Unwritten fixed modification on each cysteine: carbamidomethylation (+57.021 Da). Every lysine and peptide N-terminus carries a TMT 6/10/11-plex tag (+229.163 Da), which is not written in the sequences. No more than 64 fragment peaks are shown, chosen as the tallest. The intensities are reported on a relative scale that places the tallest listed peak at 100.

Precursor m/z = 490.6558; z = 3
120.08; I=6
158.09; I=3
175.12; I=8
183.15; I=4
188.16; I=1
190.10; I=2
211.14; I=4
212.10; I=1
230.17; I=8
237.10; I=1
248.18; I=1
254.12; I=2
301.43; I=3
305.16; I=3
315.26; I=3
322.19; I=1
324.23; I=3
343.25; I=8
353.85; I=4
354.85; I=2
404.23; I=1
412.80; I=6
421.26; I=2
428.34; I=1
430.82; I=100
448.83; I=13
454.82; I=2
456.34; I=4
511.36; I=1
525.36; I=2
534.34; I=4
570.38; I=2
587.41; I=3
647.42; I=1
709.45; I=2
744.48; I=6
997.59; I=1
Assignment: LINRPIIVFR, 0.99
Modified residues: only the fixed ones
Molecular formula: C67[13C]4H121N18[15N]O14
Source protein: Fascin (Fscn1, Q61553)
Organism: Mus musculus
Neutral mass: 1468.946 Da
Interpreted peaks: [(120.08, "F immonium"), (158.09, "y1-17"), (175.12, "y1"), (230.17, "tag ion"), (305.16, "y2-17"), (315.26, "a1"), (322.19, "y2"), (324.23, "internal PII"), (343.25, "b1"), (404.23, "y3-17"), (421.26, "y3"), (428.34, "a2"), (456.34, "b2"), (525.36, "b7^2"), (534.34, "y4"), (570.38, "b3"), (647.42, "y5"), (709.45, "b4-17"), (744.48, "y6"), (997.59, "y8-17")]

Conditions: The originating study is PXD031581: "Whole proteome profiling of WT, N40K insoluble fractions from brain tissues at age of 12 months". Derived from Mus musculus. Recorded for this sample: run type: fraction series; material: hippocampus; time: 12 months of age; extract: RIPA-insoluble fraction (8 M urea, 2% SDS); tmt mix: wild type and N40K transgenic; fraction: 36. The protease used was trypsin. Run on Q Exactive HF, fragmented with HCD.